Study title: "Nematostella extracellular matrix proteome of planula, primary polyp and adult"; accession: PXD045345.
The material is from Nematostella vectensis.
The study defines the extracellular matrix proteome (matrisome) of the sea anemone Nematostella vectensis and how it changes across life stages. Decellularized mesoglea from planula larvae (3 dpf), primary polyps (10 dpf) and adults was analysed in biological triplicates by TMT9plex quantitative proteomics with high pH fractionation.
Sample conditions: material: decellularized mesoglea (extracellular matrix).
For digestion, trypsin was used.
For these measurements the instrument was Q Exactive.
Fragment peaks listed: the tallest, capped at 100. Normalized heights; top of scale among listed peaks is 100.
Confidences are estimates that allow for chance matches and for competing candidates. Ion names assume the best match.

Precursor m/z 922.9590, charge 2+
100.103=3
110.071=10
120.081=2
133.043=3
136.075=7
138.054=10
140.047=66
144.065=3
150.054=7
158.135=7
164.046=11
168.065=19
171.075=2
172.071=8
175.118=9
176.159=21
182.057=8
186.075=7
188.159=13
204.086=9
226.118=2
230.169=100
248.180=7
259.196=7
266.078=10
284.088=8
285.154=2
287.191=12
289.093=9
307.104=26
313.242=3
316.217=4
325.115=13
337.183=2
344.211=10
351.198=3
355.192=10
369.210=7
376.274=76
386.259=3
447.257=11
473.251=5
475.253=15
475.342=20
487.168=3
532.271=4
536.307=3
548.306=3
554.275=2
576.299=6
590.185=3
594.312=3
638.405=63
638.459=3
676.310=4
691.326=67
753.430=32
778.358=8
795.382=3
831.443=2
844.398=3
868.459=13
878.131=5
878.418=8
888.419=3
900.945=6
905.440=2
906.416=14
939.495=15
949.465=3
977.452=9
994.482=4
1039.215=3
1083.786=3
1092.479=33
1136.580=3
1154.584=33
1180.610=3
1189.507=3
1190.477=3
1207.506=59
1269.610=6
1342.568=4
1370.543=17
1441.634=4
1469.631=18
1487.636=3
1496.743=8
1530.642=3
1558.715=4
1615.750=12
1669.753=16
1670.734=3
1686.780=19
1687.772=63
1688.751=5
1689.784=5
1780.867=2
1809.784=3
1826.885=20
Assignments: y1 +K[TMT6plex] = 376.274, y2 +V = 475.342, y3 +Y = 638.405, y4 +D = 753.430, y5 +D = 868.459, y6 +A = 939.495, y8 +SQ = 1154.584, y9 +D = 1269.610, y12 +GMT = 1558.715, b1 +[TMT6plex]-G = 287.191, b2 +G = 344.211, b3 +M = 475.253, b4 +T = 576.299, b5 +D = 691.326, b6 +S = 778.358, b7 +Q = 906.416, b8 +A = 977.452, b9 +D = 1092.479, b10 +D = 1207.506, b12 +YV = 1469.631, y8-H2O = 1136.580, b10-NH3 = 1190.477, a1 = 259.196, a2 = 316.217, a3 = 447.257, a4 = 548.306, a7 = 878.418, a12 = 1441.634, Imm-Y = 136.075, cleaved tag = 230.169
Interpretation: [TMT6plex]-GGMTDSQADDYVK[TMT6plex] [99%]
Modified residues: a TMT 6/10/11-plex tag on the N-terminus and a TMT 6/10/11-plex tag on K13
Elemental formula: C72[13C]8H127N17[15N]2O28S
Precursor mass error: +0.4 ppm
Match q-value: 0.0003
Order not shown by the fragments: none